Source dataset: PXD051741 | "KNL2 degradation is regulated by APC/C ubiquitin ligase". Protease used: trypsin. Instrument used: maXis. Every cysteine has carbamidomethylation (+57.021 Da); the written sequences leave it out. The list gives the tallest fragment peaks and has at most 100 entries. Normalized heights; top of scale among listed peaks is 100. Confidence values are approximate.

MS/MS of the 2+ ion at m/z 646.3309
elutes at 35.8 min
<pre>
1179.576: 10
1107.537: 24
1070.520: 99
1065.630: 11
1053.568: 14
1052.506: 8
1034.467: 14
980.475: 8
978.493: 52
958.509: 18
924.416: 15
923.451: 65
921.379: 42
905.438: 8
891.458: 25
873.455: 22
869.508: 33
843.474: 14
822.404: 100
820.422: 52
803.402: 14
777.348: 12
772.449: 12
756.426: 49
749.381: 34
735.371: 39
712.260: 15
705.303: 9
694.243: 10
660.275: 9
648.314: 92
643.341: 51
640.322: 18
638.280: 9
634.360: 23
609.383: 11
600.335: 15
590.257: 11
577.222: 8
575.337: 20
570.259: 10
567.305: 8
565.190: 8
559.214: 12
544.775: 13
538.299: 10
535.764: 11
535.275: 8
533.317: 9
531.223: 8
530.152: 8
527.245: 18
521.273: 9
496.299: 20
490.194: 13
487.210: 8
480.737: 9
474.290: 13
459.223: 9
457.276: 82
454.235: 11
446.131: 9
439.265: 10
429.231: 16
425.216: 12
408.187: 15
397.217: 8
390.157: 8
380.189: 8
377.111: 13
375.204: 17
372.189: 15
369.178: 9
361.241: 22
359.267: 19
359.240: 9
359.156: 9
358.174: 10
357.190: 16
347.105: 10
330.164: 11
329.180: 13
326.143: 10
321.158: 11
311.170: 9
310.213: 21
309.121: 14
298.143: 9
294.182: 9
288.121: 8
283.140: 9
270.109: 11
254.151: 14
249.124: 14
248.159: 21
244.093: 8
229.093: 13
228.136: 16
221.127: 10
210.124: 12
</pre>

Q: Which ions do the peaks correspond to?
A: 248.159 (y2 +TK), 361.241 (y3 +L), 634.360 (y5 +CI), 749.381 (y6 +D), 820.422 (y7 +A), 891.458 (y8 +A), 978.493 (y9 +S), 1107.537 (y10 +E), 803.402 (y7-NH3), 873.455 (y8-H2O), 480.737 (y9-H2O 2+), 454.235 (b5-H2O)

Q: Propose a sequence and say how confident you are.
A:
1. LAESAADCILTK, 99%

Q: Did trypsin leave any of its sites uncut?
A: Zero missed sites.